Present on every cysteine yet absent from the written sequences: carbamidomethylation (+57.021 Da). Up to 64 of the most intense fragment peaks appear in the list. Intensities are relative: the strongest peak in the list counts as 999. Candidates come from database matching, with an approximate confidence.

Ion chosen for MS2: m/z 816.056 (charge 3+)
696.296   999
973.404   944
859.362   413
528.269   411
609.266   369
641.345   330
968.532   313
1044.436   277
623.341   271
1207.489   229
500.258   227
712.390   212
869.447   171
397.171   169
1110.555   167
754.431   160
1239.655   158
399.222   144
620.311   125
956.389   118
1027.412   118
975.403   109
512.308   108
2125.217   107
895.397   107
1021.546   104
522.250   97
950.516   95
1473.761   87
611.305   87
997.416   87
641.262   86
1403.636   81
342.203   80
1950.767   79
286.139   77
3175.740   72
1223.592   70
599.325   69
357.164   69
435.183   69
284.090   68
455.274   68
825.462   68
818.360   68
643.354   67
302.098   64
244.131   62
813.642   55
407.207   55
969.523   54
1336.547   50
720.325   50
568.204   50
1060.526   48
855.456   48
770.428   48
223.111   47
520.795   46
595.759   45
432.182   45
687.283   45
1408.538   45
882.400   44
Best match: EGDLLLLDVAAEYANYSSDMTR, secure
Mods: none | Formula: C105H164N26O39S | Bond coverage: 14 of 21 | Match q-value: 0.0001 | From protein: Xaa-Pro aminopeptidase (SAMN05444388_109128, A0A1M5S5B0) | Protein positions: 256-277 | Organism: Flavobacterium johnsoniae | Observed mass: 2445.146 Da | Order taken from the database: E1-D3, S18-D19, M20-R22
Annotated peaks: {"y6": 696.296, "y8": 973.404, "y7": 859.362, "b5": 528.269, "y5": 609.266, "b6": 641.345, "b9": 968.532, "y9": 1044.436, "b6-H2O": 623.341, "y10": 1207.489, "b8": 869.447, "b4-H2O": 397.171, "b7": 754.431, "b12": 1239.655, "int. GDLL": 399.222, "y8-NH3": 956.389, "y9-NH3": 1027.412, "b10-H2O": 1021.546, "b9-H2O": 950.516, "b14": 1473.761, "int. DLL": 342.203, "int. GDL": 286.139, "b3-H2O": 284.090, "b3": 302.098, "y3": 407.207, "y11": 1336.547}

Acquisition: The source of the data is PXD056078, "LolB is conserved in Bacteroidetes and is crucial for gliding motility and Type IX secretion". Biological source: Flavobacterium johnsoniae. Digestion enzyme: trypsin. Analysis was carried out on timsTOF Pro.